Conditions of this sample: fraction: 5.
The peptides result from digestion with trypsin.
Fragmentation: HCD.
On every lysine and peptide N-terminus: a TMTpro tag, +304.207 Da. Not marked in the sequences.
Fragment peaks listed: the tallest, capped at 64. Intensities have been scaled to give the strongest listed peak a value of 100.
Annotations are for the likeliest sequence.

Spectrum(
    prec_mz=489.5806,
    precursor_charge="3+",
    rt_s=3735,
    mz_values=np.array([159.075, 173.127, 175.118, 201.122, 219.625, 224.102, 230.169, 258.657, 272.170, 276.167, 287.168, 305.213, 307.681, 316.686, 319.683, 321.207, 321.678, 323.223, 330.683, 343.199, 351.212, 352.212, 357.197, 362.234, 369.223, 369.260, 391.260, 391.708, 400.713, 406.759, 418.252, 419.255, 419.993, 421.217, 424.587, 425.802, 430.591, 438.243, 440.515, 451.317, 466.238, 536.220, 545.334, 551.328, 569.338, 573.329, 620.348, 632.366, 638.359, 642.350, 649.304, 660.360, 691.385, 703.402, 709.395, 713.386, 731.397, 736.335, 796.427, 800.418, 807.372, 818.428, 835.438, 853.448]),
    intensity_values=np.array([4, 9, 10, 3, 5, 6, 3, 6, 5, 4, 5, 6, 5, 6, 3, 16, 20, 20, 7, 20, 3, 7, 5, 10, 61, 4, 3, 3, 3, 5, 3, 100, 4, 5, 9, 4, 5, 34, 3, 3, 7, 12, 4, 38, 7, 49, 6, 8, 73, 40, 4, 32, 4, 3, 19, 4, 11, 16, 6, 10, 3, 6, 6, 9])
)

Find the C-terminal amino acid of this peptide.
Arginine, R.

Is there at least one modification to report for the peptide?
The answer is yes: phosphorylation on S9.

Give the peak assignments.
419.26 b2 | 638.36 y6-H3PO4 | 369.22 y3 | 573.33 b4 | 642.35 b5-H2O | 551.33 y5-H3PO4 | 438.24 y4-H3PO4 | 660.36 b5 | 709.40 y7-H3PO4 | 736.34 y6 | 536.22 y4 | 731.40 b6 | 362.23 b1 | 800.42 b7-H2O | 175.12 y1 | 853.45 y9-H3PO4 | 173.13 int SL-CO | 632.37 a5 | 796.43 y8-H3PO4 | 818.43 b7 | 305.21 intact tag | 219.63 y4-H3PO4^2+ | 272.17 y2 | 276.17 y5-H3PO4^2+ | 545.33 a4 | 159.08 int SA | 713.39 b6-H2O | 649.30 y5 | 391.26 a2 | 319.68 y6-H3PO4^2+ | 351.21 y3-H2O | 201.12 int SL | 807.37 y7 | 703.40 a6

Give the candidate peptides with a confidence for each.
1) GGPGSASLS[+79.9663]PPR, probability 0.99

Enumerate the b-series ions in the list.
b1, b2, b4, b5, b6 and b7.

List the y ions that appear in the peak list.
y1, y2, y3, y4, y5, y6 and y7.